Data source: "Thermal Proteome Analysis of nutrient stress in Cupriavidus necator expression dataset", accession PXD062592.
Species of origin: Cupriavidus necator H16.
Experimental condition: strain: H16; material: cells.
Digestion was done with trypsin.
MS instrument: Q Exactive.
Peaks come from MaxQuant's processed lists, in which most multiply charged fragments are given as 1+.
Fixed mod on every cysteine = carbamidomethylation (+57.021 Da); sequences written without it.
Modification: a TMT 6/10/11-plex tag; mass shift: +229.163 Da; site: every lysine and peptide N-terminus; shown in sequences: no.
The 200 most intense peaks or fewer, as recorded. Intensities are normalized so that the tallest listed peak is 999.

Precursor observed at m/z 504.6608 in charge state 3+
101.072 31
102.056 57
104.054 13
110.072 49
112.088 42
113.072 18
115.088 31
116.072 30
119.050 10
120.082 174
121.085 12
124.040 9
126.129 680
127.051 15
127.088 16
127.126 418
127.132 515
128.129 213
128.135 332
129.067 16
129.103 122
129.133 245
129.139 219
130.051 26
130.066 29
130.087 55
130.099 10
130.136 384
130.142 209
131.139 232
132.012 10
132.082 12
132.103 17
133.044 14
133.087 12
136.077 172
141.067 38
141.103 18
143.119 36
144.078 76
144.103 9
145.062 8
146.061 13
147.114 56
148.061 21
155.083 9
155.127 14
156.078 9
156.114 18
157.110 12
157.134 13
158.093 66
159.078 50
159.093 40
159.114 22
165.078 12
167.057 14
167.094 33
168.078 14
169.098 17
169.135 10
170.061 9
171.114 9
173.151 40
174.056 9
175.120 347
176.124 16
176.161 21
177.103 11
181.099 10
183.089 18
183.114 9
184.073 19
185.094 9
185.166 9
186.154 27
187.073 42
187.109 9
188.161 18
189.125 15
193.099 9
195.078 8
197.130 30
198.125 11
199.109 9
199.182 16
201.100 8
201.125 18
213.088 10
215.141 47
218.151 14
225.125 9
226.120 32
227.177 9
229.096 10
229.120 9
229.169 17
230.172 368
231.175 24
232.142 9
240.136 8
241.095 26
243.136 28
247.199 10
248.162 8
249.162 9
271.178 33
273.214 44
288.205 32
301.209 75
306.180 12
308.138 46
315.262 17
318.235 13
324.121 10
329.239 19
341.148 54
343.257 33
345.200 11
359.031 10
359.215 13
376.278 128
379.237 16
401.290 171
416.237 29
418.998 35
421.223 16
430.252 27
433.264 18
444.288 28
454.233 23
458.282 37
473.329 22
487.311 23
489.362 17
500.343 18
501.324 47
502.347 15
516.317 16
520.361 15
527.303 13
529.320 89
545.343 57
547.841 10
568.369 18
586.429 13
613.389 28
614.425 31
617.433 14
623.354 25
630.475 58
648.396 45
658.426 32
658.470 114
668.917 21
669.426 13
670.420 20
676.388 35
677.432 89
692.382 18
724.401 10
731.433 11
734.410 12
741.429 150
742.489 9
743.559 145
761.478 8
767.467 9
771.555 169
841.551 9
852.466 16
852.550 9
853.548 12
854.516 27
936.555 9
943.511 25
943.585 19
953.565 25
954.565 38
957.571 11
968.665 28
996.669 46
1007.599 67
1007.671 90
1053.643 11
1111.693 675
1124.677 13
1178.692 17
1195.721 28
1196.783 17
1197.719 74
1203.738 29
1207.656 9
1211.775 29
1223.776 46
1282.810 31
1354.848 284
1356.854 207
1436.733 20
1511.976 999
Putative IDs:
* AKIPQDIIR (confident)
Modified residues: only the fixed ones
Formula: C63[13C]8H124N16[15N]2O17
Calculated monoisotopic mass: 1510.9601 Da
Mass error: +0.3 ppm
Bonds covered: 7 of 8
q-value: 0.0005
Protein match: Outer membrane protein assembly factor BamC (bamC, Q0KCC5)
Position in protein: 163-171
Neutral mass: 1510.961 Da
Order taken from the database: P4-Q5
Peak annotations:
101.072  imm. Q
112.088  imm. R-NH3
126.129  reporter
127.126  reporter
127.132  reporter
128.129  reporter
128.135  reporter
129.133  reporter
129.139  reporter
130.136  reporter
130.142  reporter
131.139  reporter
157.110  y1-H2O
158.093  y1-NH3
175.120  y1
176.124  y1 isotope
230.172  tag ion
231.175  tag ion isotope
271.178  y2-NH3
273.214  a1
288.205  y2
301.209  b1
341.148  int(PQD)
401.290  y3
454.233  int(IPQD)
516.317  y4
547.841  b6-NH3++
630.475  a2
658.470  b2
724.401  y6-NH3
741.429  y6
743.559  a3
771.555  b3
854.516  y7
996.669  b5
1111.693  b6
1211.775  y8
1511.976  precursor